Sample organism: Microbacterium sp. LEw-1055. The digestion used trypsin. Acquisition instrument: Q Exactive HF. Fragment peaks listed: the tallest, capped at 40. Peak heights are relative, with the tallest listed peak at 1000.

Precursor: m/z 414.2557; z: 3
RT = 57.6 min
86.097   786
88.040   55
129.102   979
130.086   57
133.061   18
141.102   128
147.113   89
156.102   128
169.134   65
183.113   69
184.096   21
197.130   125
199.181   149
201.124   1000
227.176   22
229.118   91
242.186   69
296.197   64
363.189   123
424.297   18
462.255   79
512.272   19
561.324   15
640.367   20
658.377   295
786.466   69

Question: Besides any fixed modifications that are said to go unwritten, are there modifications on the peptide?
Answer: No, none to report.

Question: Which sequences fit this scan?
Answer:
- DIILKPVVSEK (0.99)

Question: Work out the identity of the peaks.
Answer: L/I immonium at 86.10, a1 at 88.04, y1-18 at 129.10, y1-17 at 130.09, y1 at 147.11, internal PV-28 at 169.13, internal PV at 197.13, internal II-28 at 199.18, a2 at 201.12, internal II at 227.18, b2 at 229.12, internal LK at 242.19, internal PVV at 296.20, y3 at 363.19, y4 at 462.26, internal PVVSE at 512.27, y5 at 561.32, y6-18 at 640.37, y6 at 658.38, y7 at 786.47

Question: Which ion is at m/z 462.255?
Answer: The signal at m/z 462.255 corresponds to y4, namely the last 4 residues (VSEK), charge 1+.

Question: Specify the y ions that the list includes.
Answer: y1, y3, y4, y5, y6 and y7.

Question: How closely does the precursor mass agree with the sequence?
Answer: The mass error is +1.2 ppm, as the calculated m/z is 414.2552.